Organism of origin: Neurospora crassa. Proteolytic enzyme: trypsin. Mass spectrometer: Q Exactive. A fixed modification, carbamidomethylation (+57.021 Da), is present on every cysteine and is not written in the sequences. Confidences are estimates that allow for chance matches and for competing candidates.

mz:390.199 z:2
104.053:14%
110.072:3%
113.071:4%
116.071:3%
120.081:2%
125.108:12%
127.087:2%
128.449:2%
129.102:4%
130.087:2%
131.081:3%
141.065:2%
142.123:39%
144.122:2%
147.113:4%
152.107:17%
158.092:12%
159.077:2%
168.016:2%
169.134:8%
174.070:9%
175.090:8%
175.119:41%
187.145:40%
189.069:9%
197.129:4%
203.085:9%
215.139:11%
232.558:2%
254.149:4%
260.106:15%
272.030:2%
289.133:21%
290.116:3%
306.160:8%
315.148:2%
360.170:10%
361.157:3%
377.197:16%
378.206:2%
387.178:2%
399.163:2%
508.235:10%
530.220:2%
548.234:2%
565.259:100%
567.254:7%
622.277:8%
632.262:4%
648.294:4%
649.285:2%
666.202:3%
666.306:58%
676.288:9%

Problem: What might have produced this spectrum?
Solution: LTGMAMR
How sure: firm, 99%

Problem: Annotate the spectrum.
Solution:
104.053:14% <imm(M)>
110.072:3% <unknown>
113.071:4% <unknown>
116.071:3% <unknown>
120.081:2% <unknown>
125.108:12% <unknown>
127.087:2% <unknown>
128.449:2% <unknown>
129.102:4% <unknown>
130.087:2% <unknown>
131.081:3% <int(TG-28)>
141.065:2% <int(TG-18)>
142.123:39% <unknown>
144.122:2% <unknown>
147.113:4% <unknown>
152.107:17% <unknown>
158.092:12% <y1-17>
159.077:2% <int(TG)>
168.016:2% <unknown>
169.134:8% <unknown>
174.070:9% <unknown>
175.090:8% <int(MA-28)>
175.119:41% <y1>
187.145:40% <a2>
189.069:9% <int(GM)>
197.129:4% <b2-18>
203.085:9% <int(MA)>
215.139:11% <b2>
232.558:2% <unknown>
254.149:4% <b3-18>
260.106:15% <int(GMA)>
272.030:2% <unknown>
289.133:21% <y2-17>
290.116:3% <int(TGM)>
306.160:8% <y2>
315.148:2% <unknown>
360.170:10% <y3-17>
361.157:3% <int(TGMA)>
377.197:16% <y3>
378.206:2% <unknown>
387.178:2% <unknown>
399.163:2% <unknown>
508.235:10% <y4>
530.220:2% <unknown>
548.234:2% <y5-17>
565.259:100% <y5>
567.254:7% <unknown>
622.277:8% <unknown>
632.262:4% <unknown>
648.294:4% <y6-18>
649.285:2% <y6-17>
666.202:3% <unknown>
666.306:58% <y6>
676.288:9% <unknown>

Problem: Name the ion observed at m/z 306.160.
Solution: For m/z 306.160, the assignment is y2: the last 2 residues (MR), charge 1+.